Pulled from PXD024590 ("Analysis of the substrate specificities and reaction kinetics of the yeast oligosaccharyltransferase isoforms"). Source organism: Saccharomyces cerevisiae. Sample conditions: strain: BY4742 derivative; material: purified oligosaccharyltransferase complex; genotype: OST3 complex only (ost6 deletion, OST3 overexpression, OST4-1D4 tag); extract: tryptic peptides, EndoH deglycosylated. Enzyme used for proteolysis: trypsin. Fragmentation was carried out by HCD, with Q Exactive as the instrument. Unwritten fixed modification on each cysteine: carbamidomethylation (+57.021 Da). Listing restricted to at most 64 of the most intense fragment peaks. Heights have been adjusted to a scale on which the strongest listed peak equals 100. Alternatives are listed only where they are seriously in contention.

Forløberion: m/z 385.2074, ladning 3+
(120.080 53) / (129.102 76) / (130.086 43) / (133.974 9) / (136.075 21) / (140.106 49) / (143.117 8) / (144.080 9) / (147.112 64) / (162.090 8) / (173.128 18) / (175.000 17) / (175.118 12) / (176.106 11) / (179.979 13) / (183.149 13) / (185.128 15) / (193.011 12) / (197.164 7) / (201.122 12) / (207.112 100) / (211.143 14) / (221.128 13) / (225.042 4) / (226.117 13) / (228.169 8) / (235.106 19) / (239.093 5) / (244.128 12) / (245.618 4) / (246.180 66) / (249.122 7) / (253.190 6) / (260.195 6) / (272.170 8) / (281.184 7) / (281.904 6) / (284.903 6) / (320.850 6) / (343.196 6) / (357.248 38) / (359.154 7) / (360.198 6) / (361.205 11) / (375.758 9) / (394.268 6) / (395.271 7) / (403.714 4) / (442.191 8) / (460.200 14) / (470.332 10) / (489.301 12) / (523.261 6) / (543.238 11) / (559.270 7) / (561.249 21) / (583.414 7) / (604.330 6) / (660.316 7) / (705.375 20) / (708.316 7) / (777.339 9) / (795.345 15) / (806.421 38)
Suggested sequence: LSFTTDKDVK [almost certain]
Mods: none; Theoretical neutral mass: 1152.6027 Da; Error: -2.0 ppm; Bonds covered: 8 of 9; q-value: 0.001; Taxon: Saccharomyces cerevisiae; Precursor neutral mass: 1152.600 Da; Peptide ends: one end was not made by the enzyme; Stretches of unproven order: L1-S2
Identified fragments:
(120.080 53) [immonium F] / (129.102 76) [y1-H2O+] / (130.086 43) [y1-NH3+] / (133.974 9) [none] / (136.075 21) [none] / (140.106 49) [none] / (143.117 8) [none] / (144.080 9) [none] / (147.112 64) [y1+] / (162.090 8) [none] / (173.128 18) [a2+] / (175.000 17) [none] / (175.118 12) [none] / (176.106 11) [none] / (179.979 13) [none] / (183.149 13) [none] / (185.128 15) [none] / (193.011 12) [none] / (197.164 7) [none] / (201.122 12) [b2+] / (207.112 100) [none] / (211.143 14) [none] / (221.128 13) [none] / (225.042 4) [none] / (226.117 13) [none] / (228.169 8) [y2-H2O+] / (235.106 19) [none] / (239.093 5) [none] / (244.128 12) [none] / (245.618 4) [none] / (246.180 66) [y2+] / (249.122 7) [none] / (253.190 6) [none] / (260.195 6) [none] / (272.170 8) [none] / (281.184 7) [none] / (281.904 6) [none] / (284.903 6) [none] / (320.850 6) [none] / (343.196 6) [y3-H2O+] / (357.248 38) [none] / (359.154 7) [internal DKD] / (360.198 6) [none] / (361.205 11) [y3+] / (375.758 9) [none] / (394.268 6) [none] / (395.271 7) [none] / (403.714 4) [y7++] / (442.191 8) [none] / (460.200 14) [internal TDKD] / (470.332 10) [none] / (489.301 12) [y4+] / (523.261 6) [none] / (543.238 11) [none] / (559.270 7) [none] / (561.249 21) [none] / (583.414 7) [none] / (604.330 6) [y5+] / (660.316 7) [none] / (705.375 20) [y6+] / (708.316 7) [none] / (777.339 9) [none] / (795.345 15) [none] / (806.421 38) [y7+]